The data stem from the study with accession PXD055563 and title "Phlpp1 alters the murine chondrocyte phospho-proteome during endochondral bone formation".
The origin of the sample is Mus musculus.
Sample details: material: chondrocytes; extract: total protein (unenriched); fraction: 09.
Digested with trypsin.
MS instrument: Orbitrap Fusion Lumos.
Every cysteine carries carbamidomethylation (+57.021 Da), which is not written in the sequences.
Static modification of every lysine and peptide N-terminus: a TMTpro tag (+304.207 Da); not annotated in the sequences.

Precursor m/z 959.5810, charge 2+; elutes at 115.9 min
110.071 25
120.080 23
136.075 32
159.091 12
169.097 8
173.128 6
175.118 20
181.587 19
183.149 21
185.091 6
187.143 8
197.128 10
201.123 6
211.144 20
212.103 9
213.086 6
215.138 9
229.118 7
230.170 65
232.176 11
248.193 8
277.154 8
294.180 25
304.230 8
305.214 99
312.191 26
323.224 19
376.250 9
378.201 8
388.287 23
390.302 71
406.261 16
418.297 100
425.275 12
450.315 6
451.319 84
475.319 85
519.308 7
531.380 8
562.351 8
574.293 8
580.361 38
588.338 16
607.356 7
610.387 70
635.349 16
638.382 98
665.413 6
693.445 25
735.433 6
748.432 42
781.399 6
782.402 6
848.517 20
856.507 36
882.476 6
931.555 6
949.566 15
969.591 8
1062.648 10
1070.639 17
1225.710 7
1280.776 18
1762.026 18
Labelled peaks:
* 451.319 = y1 +K
* 580.361 = y2 +E
* 693.445 = y3 +L
* 856.507 = y4 +Y
* 969.591 = y5 +L
* 1070.639 = y6 +T
* 1280.776 = y8 +PI
* 418.297 = b1 +I
* 475.319 = b2 +G
* 638.382 = b3 +Y
* 735.433 = b4 +P
* 848.517 = b5 +I
* 949.566 = b6 +T
* 1062.648 = b7 +L
* 1225.710 = b8 +Y
* 562.351 = y2-H2O
* 931.555 = b6-H2O
* 390.302 = a1
* 610.387 = a3
* 183.149 = internal-PI-CO
* 187.143 = internal-IT-CO
* 197.128 = internal-IT-H2O
* 211.144 = internal-PI
* 215.138 = internal-IT
* 277.154 = internal-LY
* 294.180 = internal-PIT-H2O
* 312.191 = internal-PIT
* 378.201 = internal-TLY
* 425.275 = internal-PITL
* 588.338 = internal-PITLY
* 136.075 = imm. Y
* 305.214 = tag ion
Leading candidate: IGYPITLYLEK
Probability: 99%
Elemental formula: C80[13C]14H150N14[15N]4O23 | Calculated mass: 1917.1472 Da | Error: +0.1 ppm | Bonds covered: 10 of 10 | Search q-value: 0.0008 | Source protein: Heat shock protein HSP 90-beta (Hsp90ab1, P11499) | Species: Mus musculus | Neutral mass: 1917.147 Da | Peptide ends: one end was not made by the enzyme | Stretches of unproven order: none